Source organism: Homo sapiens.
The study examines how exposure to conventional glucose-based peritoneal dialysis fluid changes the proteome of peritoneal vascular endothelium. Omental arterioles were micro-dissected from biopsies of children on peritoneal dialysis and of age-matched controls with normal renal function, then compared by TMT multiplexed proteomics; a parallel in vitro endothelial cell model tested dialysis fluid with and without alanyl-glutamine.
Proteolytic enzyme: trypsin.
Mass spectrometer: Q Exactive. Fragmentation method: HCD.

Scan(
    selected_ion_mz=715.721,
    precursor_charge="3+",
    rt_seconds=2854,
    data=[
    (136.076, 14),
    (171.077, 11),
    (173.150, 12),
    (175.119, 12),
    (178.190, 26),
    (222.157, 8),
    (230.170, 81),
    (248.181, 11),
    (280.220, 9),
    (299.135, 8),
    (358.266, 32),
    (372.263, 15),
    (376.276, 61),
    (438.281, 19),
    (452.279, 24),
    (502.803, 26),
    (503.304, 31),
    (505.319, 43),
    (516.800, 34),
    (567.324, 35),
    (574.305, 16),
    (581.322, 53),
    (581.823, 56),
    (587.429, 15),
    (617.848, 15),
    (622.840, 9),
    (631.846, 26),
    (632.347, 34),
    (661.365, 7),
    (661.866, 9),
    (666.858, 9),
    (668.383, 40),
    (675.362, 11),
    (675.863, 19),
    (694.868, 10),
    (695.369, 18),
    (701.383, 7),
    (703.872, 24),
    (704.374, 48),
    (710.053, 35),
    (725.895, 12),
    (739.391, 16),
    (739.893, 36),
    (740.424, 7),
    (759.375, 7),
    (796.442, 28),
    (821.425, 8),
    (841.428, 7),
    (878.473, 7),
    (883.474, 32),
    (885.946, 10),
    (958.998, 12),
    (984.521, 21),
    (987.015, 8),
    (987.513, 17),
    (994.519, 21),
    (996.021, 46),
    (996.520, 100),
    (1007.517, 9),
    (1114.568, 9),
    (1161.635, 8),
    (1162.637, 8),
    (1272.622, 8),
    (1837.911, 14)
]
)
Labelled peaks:
* 376.28 = y1+
* 505.32 = y2+
* 668.38 = y3+
* 796.44 = y5+
* 883.47 = y6+
* 984.52 = y7+
* 587.43 = b1+
* 372.26 = b3++
* 452.28 = b4++
* 516.80 = b5++
* 1161.64 = b6+
* 581.32 = b6++
* 631.85 = b7++
* 675.36 = b8++
* 703.87 = b9++
* 739.39 = b10++
* 358.27 = y1-H2O+
* 622.84 = b7-H2O++
* 694.87 = b9-H2O++
* 710.05 = parent-NH3+++
* 136.08 = Imm-Y
* 230.17 = whole tag
* 581.82 = b6++ isotope
* 632.35 = b7++ isotope
* 1162.64 = b6+ isotope
Interpretation: [TMT6plex]-K[TMT6plex]GVC[Carbamidomethyl]EETSGAYEK[TMT6plex]
Conf.: confident, 99%
Mods: a TMT 6/10/11-plex tag on the N-terminus, a TMT 6/10/11-plex tag on K1, carbamidomethylation on C4 and a TMT 6/10/11-plex tag on K13 | Monoisotopic mass: 2144.1392 Da | Explained intensity: 51% | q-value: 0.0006 | Protein: Protein AMBP (AMBP, P02760) | Species: Homo sapiens | Measured neutral mass: 2144.141 Da | Residues the ladder does not order: G2-V3